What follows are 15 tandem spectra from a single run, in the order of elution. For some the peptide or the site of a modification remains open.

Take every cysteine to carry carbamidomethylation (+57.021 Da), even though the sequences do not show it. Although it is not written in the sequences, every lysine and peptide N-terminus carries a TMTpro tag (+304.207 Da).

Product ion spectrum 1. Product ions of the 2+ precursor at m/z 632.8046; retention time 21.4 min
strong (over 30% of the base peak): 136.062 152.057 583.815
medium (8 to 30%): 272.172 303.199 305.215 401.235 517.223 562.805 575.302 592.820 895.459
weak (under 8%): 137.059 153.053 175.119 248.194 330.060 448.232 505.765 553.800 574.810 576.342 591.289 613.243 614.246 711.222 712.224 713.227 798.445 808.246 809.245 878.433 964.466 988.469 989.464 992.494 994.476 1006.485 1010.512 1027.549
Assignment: RDSYS[+79.9663]PR (low, 45%); alternatively another sequence or form (low, 55%)
Fragment matches: prec-H3PO4^2 (583.815), y2 (272.172), b5-H3PO4 (895.459), intact tag (305.215), y5-H3PO4 (591.289), y1 (175.119), b2 (576.342), b6-H3PO4 (992.494), b5-H3PO4^2 (448.232)

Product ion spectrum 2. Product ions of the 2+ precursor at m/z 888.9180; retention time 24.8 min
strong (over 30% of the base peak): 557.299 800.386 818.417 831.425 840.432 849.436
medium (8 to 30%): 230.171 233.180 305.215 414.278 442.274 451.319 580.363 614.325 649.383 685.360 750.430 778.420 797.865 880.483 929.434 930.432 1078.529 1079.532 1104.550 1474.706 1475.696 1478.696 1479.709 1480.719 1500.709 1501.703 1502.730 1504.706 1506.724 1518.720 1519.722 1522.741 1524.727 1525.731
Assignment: HDGADETS[+79.9663]EK (high, 95%)
Modified residues: phosphorylation on S8
Elemental formula: C58[13C]14H116N15[15N]4O30P
Precursor mass error: -0.5 ppm
Backbone bonds with an ion: 8 of 9
Fragment matches: b2 (557.299), b5 (800.386), y1 (451.319), b1 (442.274), intact tag (305.215), a1 (414.278), y2 (580.363), b6 M+1 (930.432), b6 (929.434), b4 (685.360), y3-H3PO4 (649.383), y4-H3PO4 (750.430), b3 (614.325)

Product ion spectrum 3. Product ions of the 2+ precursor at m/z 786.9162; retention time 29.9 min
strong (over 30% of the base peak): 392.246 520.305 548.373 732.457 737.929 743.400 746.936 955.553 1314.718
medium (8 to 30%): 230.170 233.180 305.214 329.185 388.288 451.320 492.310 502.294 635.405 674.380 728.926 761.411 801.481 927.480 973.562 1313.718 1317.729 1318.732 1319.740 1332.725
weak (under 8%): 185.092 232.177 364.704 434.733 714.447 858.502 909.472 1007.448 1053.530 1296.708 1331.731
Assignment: SQPGS[+79.9663]PSPK (very high, 98%)
Modified residues: phosphorylation on S5
Elemental formula: C53[13C]14H112N13[15N]4O23P
Precursor mass error: -1.7 ppm
Backbone bonds with an ion: 7 of 8
Fragment matches: y2 (548.373), b2 (520.305), prec-H3PO4^2 (737.929), y4 (732.457), b5-H3PO4 (743.400), y7-H3PO4 (955.553), b1 (392.246), y5-H3PO4 (801.481), a2 (492.310), b2-H2O (502.294), intact tag (305.214), b7-H3PO4 (927.480), y3 (635.405), y1 (451.320), b4 (674.380), y4-H2O (714.447), internal PS (185.092), y7 (1053.530), b7-H2O (1007.448), y6-H3PO4 (858.502)

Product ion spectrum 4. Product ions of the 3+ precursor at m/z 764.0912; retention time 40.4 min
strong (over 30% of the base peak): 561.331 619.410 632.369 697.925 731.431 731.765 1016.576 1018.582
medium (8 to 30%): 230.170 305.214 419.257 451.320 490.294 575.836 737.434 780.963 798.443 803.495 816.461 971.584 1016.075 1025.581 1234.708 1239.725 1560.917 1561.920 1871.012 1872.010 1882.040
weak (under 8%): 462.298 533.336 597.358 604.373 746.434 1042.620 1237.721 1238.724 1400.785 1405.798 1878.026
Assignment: NAAAPS[+79.9663]PVRAPAPSPAK (very high, 99%)
Modified residues: phosphorylation on S6
Elemental formula: C86[13C]14H167N24[15N]4O30P
Precursor mass error: +1.1 ppm
Backbone bonds with an ion: 10 of 16
Fragment matches: prec-H3PO4^3 M+1 (731.765), b4 (632.369), prec-H3PO4^3 (731.431), b3 (561.331), y11^2 (697.925), y3 (619.410), y5 (803.495), b2 (490.294), b6-H3PO4 (798.443), b1 (419.257), y1 (451.320), y13-H3PO4^2 (780.963), y7 (971.584), b9-H3PO4^2 (575.836), y16 (1872.010), intact tag (305.214), y13-H3PO4 M+1 (1561.920), y13-H3PO4 (1560.917), a4 (604.373), y8 (1042.620), a3 (533.336), a2 (462.298)

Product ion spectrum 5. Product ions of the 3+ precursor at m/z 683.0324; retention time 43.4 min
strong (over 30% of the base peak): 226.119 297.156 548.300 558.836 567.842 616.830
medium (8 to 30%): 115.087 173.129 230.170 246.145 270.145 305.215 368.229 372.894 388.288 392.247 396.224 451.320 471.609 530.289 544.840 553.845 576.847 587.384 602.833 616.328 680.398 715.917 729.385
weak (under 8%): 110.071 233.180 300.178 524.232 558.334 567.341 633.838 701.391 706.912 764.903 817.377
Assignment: SSS[+79.9663]PGKPQAVSSLN (moderate, 65%); alternatively SS[+79.9663]SPGKPQAVSSLN (very low, 15%); alternatively another sequence or form (very low, 20%)
Fragment matches, taking the likeliest candidate: b6^2 (616.830), b6-H3PO4^2 (567.842), b3-H3PO4 (548.300), internal PQA (297.156), intact tag (305.215), internal PGK (587.384), y2 (246.145), internal PQAV (396.224), b1 (392.247), b9-H3PO4^2 (715.917), b8-H3PO4^2 (680.398), b8^2 (729.385), b9^2 (764.903)

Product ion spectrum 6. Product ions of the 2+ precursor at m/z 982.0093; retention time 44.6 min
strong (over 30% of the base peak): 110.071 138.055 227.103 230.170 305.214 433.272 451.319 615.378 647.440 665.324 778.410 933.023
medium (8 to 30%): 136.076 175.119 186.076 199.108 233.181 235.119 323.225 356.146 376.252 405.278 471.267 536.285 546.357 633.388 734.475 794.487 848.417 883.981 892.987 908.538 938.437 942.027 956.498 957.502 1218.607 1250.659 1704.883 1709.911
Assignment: QLS[+79.9663]PEDSSSPVK as its M+1 isotope (high, 95%)
Modified residues: phosphorylation on S3
Elemental formula: C69[13C]14H139N16[15N]4O31P
Backbone bonds with an ion: 6 of 11
Fragment matches: y1 (451.319), b3-H3PO4 (615.378), y3 (647.440), b1 (433.272), intact tag (305.214), b6-H3PO4 M+1 (957.502), y4 (734.475), a1 (405.278), b2 (546.357), y6 (908.538), b6-H3PO4 (956.498)

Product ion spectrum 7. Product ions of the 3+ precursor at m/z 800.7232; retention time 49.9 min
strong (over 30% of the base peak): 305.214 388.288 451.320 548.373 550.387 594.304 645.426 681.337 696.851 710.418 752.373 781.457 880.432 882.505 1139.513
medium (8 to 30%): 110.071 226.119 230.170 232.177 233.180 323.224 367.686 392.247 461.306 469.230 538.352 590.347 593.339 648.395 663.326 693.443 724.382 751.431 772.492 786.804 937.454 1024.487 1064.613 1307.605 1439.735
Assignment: SSDSAQGSDVS[+79.9663]LTACKV (very high, 98%)
Modified residues: phosphorylation on S11
Elemental formula: C83[13C]14H165N22[15N]4O39PS
Precursor mass error: -2.5 ppm
Backbone bonds with an ion: 12 of 16
Fragment matches: b5 (752.373), b6 (880.432), y3 (710.418), y4 (781.457), b4 (681.337), y5 (882.505), y2 (550.387), intact tag (305.214), b9 (1139.513), b3 (594.304), b4-H2O (663.326), a5 (724.382), b7 (937.454), b8 (1024.487), b11-H3PO4 (1307.605), y7-H3PO4 (1064.613), b1 (392.247), internal CK (593.339)

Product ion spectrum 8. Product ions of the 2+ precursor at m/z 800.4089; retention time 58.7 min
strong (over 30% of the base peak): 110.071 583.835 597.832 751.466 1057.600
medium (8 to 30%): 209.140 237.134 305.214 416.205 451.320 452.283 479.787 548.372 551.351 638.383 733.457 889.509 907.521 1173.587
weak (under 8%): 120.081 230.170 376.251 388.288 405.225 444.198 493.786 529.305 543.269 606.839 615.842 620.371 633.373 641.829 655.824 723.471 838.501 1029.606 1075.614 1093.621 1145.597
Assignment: FVSISS[+79.9663]PAHVAT (very high, 98%)
Modified residues: phosphorylation on S6
Elemental formula: C63[13C]7H112N15[15N]2O23P
Precursor mass error: +0.1 ppm
Backbone bonds with an ion: 7 of 11
Fragment matches: imm(H) (110.071), b4 (751.466), b3 (638.383), b6-H3PO4 (907.521), b1 (452.283), b2 (551.351), b4-H2O (733.457), b8 (1173.587), intact tag (305.214), internal HV-CO (209.140), internal HV (237.134), b9^2 (655.824), b9-H3PO4^2 (606.839), b5 (838.501), imm(F) (120.081), b3-H2O (620.371), a4 (723.471), b8-H3PO4 (1075.614), internal PAHV (405.225), a8 (1145.597)

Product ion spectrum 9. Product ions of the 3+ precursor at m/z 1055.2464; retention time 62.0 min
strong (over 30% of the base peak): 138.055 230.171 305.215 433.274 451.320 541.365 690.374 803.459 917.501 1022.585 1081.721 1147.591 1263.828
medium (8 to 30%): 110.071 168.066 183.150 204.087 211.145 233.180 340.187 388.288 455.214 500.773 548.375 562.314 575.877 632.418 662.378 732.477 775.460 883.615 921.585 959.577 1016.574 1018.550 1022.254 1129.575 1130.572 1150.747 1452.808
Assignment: QEQINTEPLEDTVLS[+79.9663]PTKK as its M+1 isotope (very high, 99%)
Modified residues: phosphorylation on S15
Elemental formula: C117[13C]21H232N27[15N]6O47P
Backbone bonds with an ion: 10 of 18
Fragment matches: b7 (1147.591), y4^2 (541.365), b3 (690.374), y1 (451.320), b4 (803.459), prec-H3PO4^3 M+1 (1022.585), b5 (917.501), b1 (433.274), intact tag (305.215), y6-H3PO4 (1263.828), y4 (1081.721), y6-H3PO4^2 (632.418), b6 (1018.550), b2 (562.314), internal PLED (455.214), y12-H3PO4^2 (959.577), prec-H3PO4^3 (1022.254), b7-NH3 (1130.572), b7-H2O (1129.575), y2 (883.615), a3 (662.378), internal PL (211.145), y5-H3PO4 (1150.747), a4 (775.460), y8-H3PO4^2 (732.477), internal PL-CO (183.150), internal EPL (340.187), y5-H3PO4^2 (575.877)

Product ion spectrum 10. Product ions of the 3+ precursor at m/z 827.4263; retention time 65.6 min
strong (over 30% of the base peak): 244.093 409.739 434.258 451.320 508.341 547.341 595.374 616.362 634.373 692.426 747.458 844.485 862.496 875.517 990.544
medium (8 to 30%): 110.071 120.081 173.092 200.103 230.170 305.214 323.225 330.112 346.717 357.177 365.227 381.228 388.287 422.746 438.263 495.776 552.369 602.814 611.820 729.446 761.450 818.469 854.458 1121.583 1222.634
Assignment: EISIQDMTAQVTS[+79.9663]PSGK (very high, 99%)
Modified residues: phosphorylation on S13
Elemental formula: C90[13C]14H177N22[15N]4O38PS
Precursor mass error: +1.8 ppm
Backbone bonds with an ion: 12 of 16
Fragment matches: y4 (692.426), b4 (747.458), b3 (634.373), b6 (990.544), y1 (451.320), b5 (875.517), y2 (508.341), b2 (547.341), b3-H2O (616.362), y3 (595.374), y6-H3PO4 (862.496), internal QD (244.093), b1 (434.258), y5-H3PO4 (761.450), y5-H3PO4^2 (381.228), b7 (1121.583), b4-H2O (729.446), intact tag (305.214), y4^2 (346.717), internal IQD (357.177), b8 (1222.634), internal TA (173.092), internal AQ (200.103)

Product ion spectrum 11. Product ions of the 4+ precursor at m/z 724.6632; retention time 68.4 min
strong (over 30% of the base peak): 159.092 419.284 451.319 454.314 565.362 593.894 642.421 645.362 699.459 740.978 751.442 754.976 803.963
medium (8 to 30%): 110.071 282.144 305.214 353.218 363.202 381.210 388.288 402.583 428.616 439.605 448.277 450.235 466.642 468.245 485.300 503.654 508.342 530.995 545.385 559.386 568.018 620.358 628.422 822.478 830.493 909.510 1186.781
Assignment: KLGPIS[+79.9663]PPQPPSVSAWNK (very high, 99%)
Modified residues: phosphorylation on S6
Elemental formula: C112[13C]21H215N26[15N]6O36P
Precursor mass error: -0.1 ppm
Backbone bonds with an ion: 8 of 17
Fragment matches: b9-H3PO4^2 (754.976), y2 (565.362), b6-H3PO4^2 (593.894), y1 (451.319), y9^2 (645.362), imm(W) (159.092), b7-H3PO4^2 (642.421), y3 (751.442), b3^2 (454.314), b9^2 (803.963), y5 (909.510), intact tag (305.214), b6-H3PO4 (1186.781), internal PPS (282.144), internal PPSVS (468.245), b5^2 (559.386), y4 (822.478)

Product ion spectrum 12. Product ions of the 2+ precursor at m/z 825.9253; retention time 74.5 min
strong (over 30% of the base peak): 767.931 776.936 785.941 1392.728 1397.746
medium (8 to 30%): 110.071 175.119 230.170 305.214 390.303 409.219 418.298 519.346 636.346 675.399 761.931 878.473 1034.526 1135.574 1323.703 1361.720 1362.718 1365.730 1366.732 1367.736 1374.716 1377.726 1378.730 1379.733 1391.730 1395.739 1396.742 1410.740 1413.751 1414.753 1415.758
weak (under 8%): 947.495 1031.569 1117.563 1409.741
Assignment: LTSS[+79.9663]LENIFSR (high, 90%); alternatively LTS[+79.9663]SLENIFSR (very low, 5%)
Modified residues: phosphorylation on S4
Elemental formula: C63[13C]7H117N16[15N]2O25P
Precursor mass error: +0.6 ppm
Backbone bonds with an ion: 6 of 10
Fragment matches, taking the likeliest candidate: prec-H3PO4^2 (776.936), y5 (636.346), b1 (418.298), y10-H3PO4 (1135.574), y7 (878.473), y1 (175.119), b2 (519.346), b4-H3PO4 (675.399), a1 (390.303), intact tag (305.214), y9-H3PO4 (1034.526), y3 (409.219), b7-H3PO4 (1031.569), y8-H3PO4 (947.495)

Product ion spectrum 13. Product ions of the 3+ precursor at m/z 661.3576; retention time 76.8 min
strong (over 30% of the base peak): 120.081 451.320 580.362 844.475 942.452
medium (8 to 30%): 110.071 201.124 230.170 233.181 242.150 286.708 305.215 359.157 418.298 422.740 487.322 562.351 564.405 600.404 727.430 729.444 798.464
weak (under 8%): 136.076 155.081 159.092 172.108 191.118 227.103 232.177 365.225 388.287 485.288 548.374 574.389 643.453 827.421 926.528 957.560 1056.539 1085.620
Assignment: IS[+79.9663]LEDIQAFEK as its M+1 isotope (very high, 99%)
Modified residues: phosphorylation on S2
Elemental formula: C74[13C]14H144N15[15N]4O29P
Backbone bonds with an ion: 8 of 10
Fragment matches: y1 (451.320), b5-H3PO4 (844.475), y2 (580.362), imm(F) (120.081), b5 (942.452), y3 (727.430), b3-H3PO4 (600.404), y4 (798.464), b4-H3PO4 (729.444), b1 (418.298), intact tag (305.215), y2-H2O (562.351), internal IQ (242.150), b2-H3PO4 (487.322), b6-H3PO4 (957.560), b4 (827.421), y5 (926.528), b7-H3PO4 (1085.620)

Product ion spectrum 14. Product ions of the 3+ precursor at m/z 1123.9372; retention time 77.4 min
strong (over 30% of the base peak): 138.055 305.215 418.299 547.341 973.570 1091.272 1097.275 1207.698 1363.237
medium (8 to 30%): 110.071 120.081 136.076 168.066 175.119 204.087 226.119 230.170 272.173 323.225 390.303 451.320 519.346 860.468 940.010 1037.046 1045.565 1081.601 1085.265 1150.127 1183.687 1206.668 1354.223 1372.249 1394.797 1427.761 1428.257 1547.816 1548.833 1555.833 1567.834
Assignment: IEPSELPLPGGGNRS[+79.9663]SSVPHPFQVTLLR as its M+1 isotope (very low, 25%); alternatively IEPSELPLPGGGNRSS[+79.9663]SVPHPFQVTLLR as its M+1 isotope (very low, 25%); alternatively IEPSELPLPGGGNRSSS[+79.9663]VPHPFQVTLLR as its M+1 isotope (very low, 20%); alternatively IEPSELPLPGGGN[+0.9840]RS[+79.9663]SSVPHPFQVTLLR (very low, 15%)
Fragment matches, taking the likeliest candidate: b2 (547.341), b1 (418.299), y10 (1207.698), intact tag (305.215), y1 (175.119), b5 (860.468), a1 (390.303), imm(H) (110.071), b13-NH3 (1548.833), a2 (519.346), b11 (1394.797), imm(F) (120.081), b8 (1183.687)

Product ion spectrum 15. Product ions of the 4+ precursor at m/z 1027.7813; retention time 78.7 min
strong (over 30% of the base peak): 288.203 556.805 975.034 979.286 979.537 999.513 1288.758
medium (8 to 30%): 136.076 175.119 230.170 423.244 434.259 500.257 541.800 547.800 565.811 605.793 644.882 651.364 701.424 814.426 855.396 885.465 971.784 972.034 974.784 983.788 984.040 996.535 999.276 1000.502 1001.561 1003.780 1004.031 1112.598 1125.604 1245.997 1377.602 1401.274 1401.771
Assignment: TYRCGM[+15.9949]KPN[+0.9840]TAIKPETSDHCSLPEDLR as its M+2 isotope (very low, 35%); alternatively TYRCGM[+15.9949]KPNTAIKPETSDHCSLPEDLR as its M+3 isotope (very low, 25%); alternatively another sequence or form (low, 40%)
Fragment matches, taking the likeliest candidate: y2 (288.203), y1 (175.119), b4 (885.465), imm(Y) (136.076)

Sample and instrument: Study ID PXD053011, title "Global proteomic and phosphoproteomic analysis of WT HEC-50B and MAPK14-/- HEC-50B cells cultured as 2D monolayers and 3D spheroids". Material from Homo sapiens was analysed. Conditions of this sample: strain: HEC-50B; material: cells; time: 12 days culture; extract: phosphopeptides (Fe-NTA enrichment); mixed conditions: wild type and MAPK14 knockout, 2D monolayer and 3D spheroid; fraction: 4. Proteolysis: trypsin. Spectra were acquired by HCD fragmentation; the instrument was Orbitrap Exploris 480.